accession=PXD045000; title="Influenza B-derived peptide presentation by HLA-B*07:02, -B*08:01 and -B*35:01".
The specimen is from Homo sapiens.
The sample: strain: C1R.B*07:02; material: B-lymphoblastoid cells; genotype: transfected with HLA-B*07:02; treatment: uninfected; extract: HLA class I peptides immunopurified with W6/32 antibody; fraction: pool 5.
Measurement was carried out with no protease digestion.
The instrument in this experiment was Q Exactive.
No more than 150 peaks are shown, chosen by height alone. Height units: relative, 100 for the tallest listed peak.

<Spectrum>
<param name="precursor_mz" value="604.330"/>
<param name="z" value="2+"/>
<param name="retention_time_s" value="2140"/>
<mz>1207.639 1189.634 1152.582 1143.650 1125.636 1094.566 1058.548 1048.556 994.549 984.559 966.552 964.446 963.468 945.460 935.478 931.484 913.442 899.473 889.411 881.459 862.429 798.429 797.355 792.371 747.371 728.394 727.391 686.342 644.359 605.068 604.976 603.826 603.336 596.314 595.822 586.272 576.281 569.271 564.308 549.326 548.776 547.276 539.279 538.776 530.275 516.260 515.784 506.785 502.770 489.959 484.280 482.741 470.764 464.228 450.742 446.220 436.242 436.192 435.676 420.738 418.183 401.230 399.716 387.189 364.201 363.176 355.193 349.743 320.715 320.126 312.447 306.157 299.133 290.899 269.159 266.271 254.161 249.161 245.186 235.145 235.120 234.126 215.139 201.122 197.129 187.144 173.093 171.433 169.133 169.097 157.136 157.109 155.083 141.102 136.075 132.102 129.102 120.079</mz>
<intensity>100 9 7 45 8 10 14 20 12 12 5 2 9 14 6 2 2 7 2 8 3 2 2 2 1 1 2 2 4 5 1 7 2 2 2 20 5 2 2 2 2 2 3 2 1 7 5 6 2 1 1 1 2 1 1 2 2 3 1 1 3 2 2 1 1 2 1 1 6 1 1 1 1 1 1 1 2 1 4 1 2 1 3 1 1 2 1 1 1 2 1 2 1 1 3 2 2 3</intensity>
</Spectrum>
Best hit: RPFDKM(ox)ATLL - 0.99
Mods: oxidation on M6
Elemental formula: C54H90N14O15S
Explained intensity: 19%
Bond coverage: 7 of 9
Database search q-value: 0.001
Neutral mass: 1206.645 Da
Stretches of unproven order: R1-P2, M6-A7
Assignments:
120.079: imm F
132.102: y1
245.186: y2
254.161: b2
387.189: b6-H2O^2
401.230: b3
516.260: b4
530.275: b9-NH3^2
538.776: b9^2
564.308: y5
595.822: precursor-NH3^2
644.359: b5
727.391: b6-CH4SO
728.394: b6-CH4SO+i
798.429: b7-CH4SO
862.429: b7
899.473: b8-CH4SO
935.478: a8
945.460: b8-H2O
963.468: b8
1058.548: b9-H2O